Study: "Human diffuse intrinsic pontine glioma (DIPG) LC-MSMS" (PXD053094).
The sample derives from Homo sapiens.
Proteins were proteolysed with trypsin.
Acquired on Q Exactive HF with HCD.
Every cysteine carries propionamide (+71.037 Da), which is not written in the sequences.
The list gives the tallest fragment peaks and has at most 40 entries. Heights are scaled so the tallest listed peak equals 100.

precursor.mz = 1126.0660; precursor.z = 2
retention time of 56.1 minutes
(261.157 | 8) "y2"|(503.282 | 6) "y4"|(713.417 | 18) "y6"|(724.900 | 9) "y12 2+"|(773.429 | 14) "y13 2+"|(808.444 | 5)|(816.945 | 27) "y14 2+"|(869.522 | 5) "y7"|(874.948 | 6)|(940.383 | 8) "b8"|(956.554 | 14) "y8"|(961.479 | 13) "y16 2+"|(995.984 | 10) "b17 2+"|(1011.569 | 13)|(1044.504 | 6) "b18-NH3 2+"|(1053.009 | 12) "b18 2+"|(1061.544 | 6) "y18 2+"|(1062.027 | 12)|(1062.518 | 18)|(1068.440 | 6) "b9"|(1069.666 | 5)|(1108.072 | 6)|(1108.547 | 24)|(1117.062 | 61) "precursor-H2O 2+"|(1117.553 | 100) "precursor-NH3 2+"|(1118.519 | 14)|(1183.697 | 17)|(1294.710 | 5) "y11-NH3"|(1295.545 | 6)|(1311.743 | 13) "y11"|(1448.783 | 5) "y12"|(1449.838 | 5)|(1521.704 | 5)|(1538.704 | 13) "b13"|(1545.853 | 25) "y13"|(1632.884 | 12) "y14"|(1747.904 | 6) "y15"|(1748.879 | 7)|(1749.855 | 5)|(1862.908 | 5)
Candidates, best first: {"ESLCDSPHQNLSRPLLENK": "99%"}
Share of listed intensity explained: 73%; Bond coverage: 14 of 18; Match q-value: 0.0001; Stretches of unproven order: S2-L3, N10-L11, P14-L15, L16-E17